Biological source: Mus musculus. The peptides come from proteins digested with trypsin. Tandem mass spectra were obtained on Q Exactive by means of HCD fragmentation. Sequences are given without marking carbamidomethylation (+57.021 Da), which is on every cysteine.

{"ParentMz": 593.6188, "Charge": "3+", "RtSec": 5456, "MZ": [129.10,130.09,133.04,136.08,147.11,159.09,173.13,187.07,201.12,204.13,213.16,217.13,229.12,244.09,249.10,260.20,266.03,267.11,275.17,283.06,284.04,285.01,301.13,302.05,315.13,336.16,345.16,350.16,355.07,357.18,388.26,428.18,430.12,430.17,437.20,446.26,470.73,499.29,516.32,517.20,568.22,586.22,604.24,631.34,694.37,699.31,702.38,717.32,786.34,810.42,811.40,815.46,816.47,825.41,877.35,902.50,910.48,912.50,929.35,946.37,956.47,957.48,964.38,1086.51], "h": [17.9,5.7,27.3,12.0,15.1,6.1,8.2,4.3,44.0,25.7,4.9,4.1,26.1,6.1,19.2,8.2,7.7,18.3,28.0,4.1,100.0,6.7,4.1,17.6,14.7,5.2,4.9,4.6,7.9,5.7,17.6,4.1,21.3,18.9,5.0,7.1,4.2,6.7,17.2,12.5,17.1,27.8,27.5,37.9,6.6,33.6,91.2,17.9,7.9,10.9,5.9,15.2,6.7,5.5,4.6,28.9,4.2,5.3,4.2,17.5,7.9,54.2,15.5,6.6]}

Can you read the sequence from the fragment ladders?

The neutral mass of the precursor (m/z 593.6188, 3+) is 1777.835 Da.

With water plus a proton (19.018) as the starting point, the y ladder from the C-terminus reads:
y1 147.11: +128.09 = K
y2 204.13: +57.02 = G
y3 275.17: +71.04 = A
y4 388.26: +113.09 = L/I
y5 516.32: +128.06 = Q
y6 631.34: +115.02 = D
y7 702.38: +71.04 = A
y8 815.46: +113.08 = L/I
y9 902.50: +87.04 = S
Subtract the last y ion from the whole peptide (MH+): 876.34 = a gap that this step does not resolve

Take a proton (1.007) as the start and read the b series from the N-terminus:
b2 267.11: +266.10 = tentatively E + H, order unknown
b3 430.17: +163.06 = Y
b4 517.20: +87.03 = S
b5 604.24: +87.04 = S
b6 717.32: +113.08 = L/I
b7 877.35: +160.03 = C(+57.02)
b8 964.38: +87.03 = S

What the steps support is [gap 266.10]YSSLCSLADQLAGK; they leave the rest open. Leu and Ile weigh the same, so both are written L.

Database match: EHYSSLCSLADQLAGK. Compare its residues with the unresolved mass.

266.10 Da is EH, whose residues add up to 266.102.
Its calculated mass is 1777.830 Da, and the precursor gives 1777.835.

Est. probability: 99%
Ion assignments:
129.10 y1-H2O+
130.09 y1-NH3+
133.04 Imm-C(cam)
136.08 Imm-Y
147.11 y1+
173.13 SL-CO internal
187.07 AD internal
201.12 SL internal
204.13 y2+
244.09 DQ internal
249.10 b2-H2O+
267.11 b2+
275.17 y3+
301.13 HY internal
315.13 ADQ internal
350.16 b6-H2O++
357.18 DQL internal
388.26 y4+
430.17 b3+
499.29 y5-NH3+
516.32 y5+
517.20 b4+
586.22 b5-H2O+
604.24 b5+
631.34 y6+
699.31 b6-H2O+
702.38 y7+
717.32 b6+
815.46 y8+
825.41 y15++
877.35 b7+
902.50 y9+
946.37 b8-H2O+
964.38 b8+